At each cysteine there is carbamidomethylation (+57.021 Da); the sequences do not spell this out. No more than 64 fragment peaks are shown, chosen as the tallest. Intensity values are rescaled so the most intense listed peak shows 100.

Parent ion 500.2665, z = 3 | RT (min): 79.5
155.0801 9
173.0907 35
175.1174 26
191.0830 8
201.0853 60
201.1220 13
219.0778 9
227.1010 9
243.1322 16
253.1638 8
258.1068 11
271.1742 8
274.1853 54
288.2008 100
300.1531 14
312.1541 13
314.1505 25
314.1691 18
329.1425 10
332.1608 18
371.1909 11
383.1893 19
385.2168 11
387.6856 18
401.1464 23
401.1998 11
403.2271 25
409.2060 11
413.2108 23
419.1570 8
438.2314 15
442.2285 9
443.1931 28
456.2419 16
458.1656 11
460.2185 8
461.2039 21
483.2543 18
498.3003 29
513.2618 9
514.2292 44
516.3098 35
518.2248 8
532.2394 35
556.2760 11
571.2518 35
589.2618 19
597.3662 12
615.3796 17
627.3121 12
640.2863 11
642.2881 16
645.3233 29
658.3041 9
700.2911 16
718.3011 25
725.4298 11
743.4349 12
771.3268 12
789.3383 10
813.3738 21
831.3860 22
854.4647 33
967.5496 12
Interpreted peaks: no ion series assigned
Putative peptide: not identified

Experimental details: The sample was sourced from Mus musculus. Experimental condition: material: neutrophils; treatment: fMLP; bait GST-Rac1-G15A; extract: GST-Rac1-G15A pull-down, high-pH reversed-phase fractions. Proteolysis was carried out with trypsin. The peptide ions were fragmented by HCD; the mass spectrometer was Orbitrap Fusion Lumos.